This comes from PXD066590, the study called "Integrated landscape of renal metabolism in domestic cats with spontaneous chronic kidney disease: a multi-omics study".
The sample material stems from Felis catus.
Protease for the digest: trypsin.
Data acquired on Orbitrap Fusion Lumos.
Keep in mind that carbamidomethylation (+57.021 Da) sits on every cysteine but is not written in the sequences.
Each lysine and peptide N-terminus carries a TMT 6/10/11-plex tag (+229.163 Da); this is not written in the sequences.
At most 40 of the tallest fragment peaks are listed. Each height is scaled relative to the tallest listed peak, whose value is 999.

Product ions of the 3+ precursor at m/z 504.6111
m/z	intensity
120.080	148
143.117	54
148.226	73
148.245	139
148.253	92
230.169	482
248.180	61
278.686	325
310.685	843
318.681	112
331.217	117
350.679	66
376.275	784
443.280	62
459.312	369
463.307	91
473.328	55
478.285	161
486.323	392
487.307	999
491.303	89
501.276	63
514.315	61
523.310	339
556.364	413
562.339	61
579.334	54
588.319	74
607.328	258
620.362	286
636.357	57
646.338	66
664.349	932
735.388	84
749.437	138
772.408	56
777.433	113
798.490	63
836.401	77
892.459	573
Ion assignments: y1 376.275, y2 523.310, y3 620.362, y3^2 310.685, y4 735.388, b1 331.217, b2 478.285, b3 607.328, b4 664.349, b5 777.433, b6 892.459, y2-CH4SO 459.312, y3-CH4SO 556.364, y3-CH4SO^2 278.686, b4-H2O 646.338, a3 579.334, a4 636.357, a5 749.437, imm F 120.080, whole tag 230.169
Sequences that fit:
- TFEGIDPM(ox)K, 99%
Modifications: oxidation on M8
Chemical formula: C62[13C]8H112N12[15N]2O20S
Intensity explained: 70%
Species: Felis catus
Measured neutral mass: 1510.811 Da
Residues the ladder does not order: none